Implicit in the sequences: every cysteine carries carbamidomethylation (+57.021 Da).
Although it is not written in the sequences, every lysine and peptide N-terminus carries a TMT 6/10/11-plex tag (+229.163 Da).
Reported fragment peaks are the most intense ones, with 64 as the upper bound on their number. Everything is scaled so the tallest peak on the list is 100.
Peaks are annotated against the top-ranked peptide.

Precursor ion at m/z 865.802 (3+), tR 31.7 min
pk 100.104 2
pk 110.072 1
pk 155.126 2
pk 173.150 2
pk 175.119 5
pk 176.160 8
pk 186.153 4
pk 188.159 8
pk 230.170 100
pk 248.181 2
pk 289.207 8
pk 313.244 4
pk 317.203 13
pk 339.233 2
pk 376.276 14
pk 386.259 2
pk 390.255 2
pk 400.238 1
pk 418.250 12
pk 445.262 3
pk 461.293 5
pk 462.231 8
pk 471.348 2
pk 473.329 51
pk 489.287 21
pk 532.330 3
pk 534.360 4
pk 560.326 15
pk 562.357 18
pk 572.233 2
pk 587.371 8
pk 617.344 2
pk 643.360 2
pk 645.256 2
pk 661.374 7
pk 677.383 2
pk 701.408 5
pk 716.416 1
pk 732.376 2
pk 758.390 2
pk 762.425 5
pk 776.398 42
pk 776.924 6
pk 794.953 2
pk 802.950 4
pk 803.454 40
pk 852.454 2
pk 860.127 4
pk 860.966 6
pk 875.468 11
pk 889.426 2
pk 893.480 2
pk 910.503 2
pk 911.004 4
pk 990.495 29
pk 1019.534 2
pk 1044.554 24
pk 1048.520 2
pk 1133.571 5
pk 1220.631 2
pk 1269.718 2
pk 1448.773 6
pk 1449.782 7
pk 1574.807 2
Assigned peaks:
mz,ion
230.170,cleaved tag
289.207,a1
317.203,b1
376.276,y1
390.255,a2
400.238,b2-H2O
418.250,b2
461.293,a3
473.329,y2
489.287,b3
532.330,a4
560.326,b4
562.357,GFK internal
572.233,PSGSEN internal
587.371,y3
643.360,b5-H2O
661.374,b5
677.383,N[Deamidated]GFK internal
701.408,y9(2+)
716.416,y4
758.390,b6-H2O
776.398,b6
803.454,y5
852.454,y12-NH3(2+)
860.127,precursor-NH3(3+)
860.966,y12(2+)
875.468,b7
910.503,y13(2+)
990.495,b8
1044.554,y8
Best hit: STAATDVN[Deamidated]GFKPSGSENPK 99%
Chemical formula: C104[13C]12H186N25[15N]3O38
Calculated mass: 2594.3796 Da
Bond coverage: 15 of 18
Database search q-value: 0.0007
Protein: OTU domain-containing protein 4 (Otud4, B2RRE7)
Residues: 213-231
Species: Mus musculus
Observed mass: 2594.384 Da

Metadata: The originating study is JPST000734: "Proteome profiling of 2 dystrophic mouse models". The sample was prepared from Mus musculus. Conditions of this sample: strain: C57BL/6 background; material: tibialis anterior muscle; health: mixed: healthy and Duchenne muscular dystrophy models; time: 80 weeks of age; multiplexed genotypes: wild type, mdx, mdx52 (3 mice each); fraction: IEF fraction 44. Protein digestion was performed with trypsin. Fragmentation by HCD; spectra measured on Q Exactive.